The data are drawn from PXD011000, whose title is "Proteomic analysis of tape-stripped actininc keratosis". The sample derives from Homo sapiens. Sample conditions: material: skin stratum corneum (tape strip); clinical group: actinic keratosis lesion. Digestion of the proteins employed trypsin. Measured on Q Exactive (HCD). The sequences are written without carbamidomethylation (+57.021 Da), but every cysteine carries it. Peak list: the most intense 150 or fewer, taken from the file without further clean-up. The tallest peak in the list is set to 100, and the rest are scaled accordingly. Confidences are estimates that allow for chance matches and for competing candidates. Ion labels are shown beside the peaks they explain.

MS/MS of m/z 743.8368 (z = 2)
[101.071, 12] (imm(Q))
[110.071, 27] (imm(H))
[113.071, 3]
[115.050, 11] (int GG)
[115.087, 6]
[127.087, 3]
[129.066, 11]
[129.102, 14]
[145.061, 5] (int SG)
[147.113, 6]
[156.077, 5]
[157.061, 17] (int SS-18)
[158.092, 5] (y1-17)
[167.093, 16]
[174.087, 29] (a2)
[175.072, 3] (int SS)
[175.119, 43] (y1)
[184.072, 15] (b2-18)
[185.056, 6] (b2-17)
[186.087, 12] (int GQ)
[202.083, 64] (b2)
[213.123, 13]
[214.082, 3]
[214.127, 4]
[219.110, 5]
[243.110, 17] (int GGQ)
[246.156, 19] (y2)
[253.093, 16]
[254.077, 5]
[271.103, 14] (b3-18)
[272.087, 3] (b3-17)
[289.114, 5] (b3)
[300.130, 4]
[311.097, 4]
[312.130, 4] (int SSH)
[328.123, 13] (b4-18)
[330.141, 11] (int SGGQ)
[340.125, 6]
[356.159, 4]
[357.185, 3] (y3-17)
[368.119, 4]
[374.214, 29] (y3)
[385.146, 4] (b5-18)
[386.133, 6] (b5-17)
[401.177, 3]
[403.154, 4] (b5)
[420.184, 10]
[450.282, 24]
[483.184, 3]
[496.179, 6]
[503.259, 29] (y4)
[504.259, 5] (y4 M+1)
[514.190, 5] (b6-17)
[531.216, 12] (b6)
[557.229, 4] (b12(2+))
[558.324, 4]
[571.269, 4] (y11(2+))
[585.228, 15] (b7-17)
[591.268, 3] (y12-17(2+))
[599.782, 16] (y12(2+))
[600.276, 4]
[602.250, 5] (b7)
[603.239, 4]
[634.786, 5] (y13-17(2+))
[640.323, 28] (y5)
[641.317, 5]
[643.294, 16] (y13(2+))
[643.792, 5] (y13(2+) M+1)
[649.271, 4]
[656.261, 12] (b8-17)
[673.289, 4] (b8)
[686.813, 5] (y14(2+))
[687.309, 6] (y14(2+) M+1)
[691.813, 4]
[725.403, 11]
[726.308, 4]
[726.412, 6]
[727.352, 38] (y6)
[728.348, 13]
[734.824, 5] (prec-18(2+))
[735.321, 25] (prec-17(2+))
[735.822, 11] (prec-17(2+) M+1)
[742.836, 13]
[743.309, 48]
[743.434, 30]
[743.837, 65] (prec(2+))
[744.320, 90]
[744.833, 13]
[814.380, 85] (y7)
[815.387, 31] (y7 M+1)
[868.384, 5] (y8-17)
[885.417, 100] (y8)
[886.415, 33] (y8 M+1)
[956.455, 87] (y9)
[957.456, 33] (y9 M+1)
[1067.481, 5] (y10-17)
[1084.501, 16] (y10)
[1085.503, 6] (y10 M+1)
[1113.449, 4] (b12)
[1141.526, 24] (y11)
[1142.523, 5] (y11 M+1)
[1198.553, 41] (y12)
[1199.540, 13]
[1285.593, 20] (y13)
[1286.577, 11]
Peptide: NSSGGQAASSHEQAR, confident
Modified residues: none; Molecular formula: C56H91N23O25; Calculated mass: 1485.6556 Da; Cleavages seen: 14 of 14; Protein: Filaggrin (FLG, P20930); Measured neutral mass: 1485.659 Da